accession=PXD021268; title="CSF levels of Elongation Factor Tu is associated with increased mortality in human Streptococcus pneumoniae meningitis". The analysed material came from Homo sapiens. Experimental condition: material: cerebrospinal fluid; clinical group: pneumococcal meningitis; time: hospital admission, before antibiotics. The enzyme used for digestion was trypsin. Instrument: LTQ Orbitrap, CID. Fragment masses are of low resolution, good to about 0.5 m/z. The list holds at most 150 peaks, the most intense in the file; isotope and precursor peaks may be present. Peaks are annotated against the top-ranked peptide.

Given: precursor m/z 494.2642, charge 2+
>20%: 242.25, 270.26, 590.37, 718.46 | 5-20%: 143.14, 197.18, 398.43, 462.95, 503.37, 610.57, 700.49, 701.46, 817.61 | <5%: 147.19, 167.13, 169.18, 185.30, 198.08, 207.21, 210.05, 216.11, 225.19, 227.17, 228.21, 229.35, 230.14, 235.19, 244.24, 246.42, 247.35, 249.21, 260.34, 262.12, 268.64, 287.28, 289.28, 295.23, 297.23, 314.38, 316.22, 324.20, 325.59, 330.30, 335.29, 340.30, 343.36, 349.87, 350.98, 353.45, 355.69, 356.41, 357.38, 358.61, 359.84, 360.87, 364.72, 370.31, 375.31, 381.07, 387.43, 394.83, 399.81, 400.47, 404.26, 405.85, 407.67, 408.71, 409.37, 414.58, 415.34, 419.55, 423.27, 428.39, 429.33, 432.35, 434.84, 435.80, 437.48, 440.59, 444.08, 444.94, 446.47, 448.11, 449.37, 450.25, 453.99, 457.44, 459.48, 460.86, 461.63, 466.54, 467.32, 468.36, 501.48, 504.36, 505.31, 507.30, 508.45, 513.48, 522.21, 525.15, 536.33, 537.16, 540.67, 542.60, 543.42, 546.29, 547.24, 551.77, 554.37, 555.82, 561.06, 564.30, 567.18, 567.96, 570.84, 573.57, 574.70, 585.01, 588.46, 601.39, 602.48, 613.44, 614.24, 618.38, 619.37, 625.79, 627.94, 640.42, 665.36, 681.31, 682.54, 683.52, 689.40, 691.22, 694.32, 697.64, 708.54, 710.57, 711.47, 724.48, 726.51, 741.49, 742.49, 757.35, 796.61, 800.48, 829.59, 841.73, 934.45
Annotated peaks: 143.14 [a_1], 246.42 [y_2], 398.43 [b_4], 590.37 [y_6], 742.49 [b_8], 817.61 [y_9]
Best match: (+57.02)-IGGIGASEVK
Assignment confidence: 0.40
Other possibilities: none close